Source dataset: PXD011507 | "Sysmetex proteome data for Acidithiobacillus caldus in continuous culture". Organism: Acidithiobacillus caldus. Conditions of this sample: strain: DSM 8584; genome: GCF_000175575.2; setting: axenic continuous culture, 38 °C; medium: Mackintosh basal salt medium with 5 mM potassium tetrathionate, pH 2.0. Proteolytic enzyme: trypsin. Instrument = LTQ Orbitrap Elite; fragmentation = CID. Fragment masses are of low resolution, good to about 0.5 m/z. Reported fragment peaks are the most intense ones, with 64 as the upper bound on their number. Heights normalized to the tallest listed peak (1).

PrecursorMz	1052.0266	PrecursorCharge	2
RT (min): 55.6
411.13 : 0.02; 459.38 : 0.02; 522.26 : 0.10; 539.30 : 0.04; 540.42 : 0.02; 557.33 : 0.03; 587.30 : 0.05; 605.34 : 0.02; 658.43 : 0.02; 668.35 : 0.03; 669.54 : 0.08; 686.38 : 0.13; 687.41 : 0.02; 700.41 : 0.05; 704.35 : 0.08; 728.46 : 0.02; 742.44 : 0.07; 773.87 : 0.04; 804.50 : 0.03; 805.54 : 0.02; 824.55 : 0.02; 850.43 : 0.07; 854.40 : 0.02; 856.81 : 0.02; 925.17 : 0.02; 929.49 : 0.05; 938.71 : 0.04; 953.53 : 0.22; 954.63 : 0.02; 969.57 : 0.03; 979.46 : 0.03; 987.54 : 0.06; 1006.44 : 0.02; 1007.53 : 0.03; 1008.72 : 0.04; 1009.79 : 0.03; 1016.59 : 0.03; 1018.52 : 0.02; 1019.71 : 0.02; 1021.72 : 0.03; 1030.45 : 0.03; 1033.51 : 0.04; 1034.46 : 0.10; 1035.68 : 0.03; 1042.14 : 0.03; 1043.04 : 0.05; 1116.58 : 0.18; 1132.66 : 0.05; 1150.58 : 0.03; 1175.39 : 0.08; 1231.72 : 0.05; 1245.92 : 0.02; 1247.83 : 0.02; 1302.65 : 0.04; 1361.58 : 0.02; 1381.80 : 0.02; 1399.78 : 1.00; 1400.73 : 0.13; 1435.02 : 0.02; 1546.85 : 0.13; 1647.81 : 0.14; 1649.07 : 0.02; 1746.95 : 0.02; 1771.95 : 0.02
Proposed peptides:
1) QVEVTFPADYPNPELAGQK, confident, 99%
Chemical formula: C95H143N23O31
Error: +3.1 ppm
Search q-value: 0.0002
Measured neutral mass: 2102.039 Da
Residues the ladder does not order: Q1-V2, P11-N12, P13-A16, G17-K19
Peak identities:
  742.44 y_7
  953.53 y_9 +PN
  1116.58 y_10 +Y
  1231.72 y_11 +D
  1302.65 y_12 +A
  1399.78 y_13 +P
  700.41 y_13^2+
  1546.85 y_14 +F
  773.87 y_14^2+
  1647.81 y_15 +T
  824.55 y_15^2+
  1746.95 y_16 +V
  938.71 y_17^2+ +E
  557.33 b_5
  704.35 b_6 +F
  987.54 b_9 +PAD
  1150.58 b_10 +Y
  1361.58 b_12 +PN
  1771.95 b_16
  929.49 y_17-H2O^2+
  539.30 b_5-H2O
  686.38 b_6-H2O
  969.57 b_9-H2O
  1132.66 b_10-H2O
  1043.04 precursor-H2O^2+
  954.63 y_9 isotope
  1400.73 y_13 isotope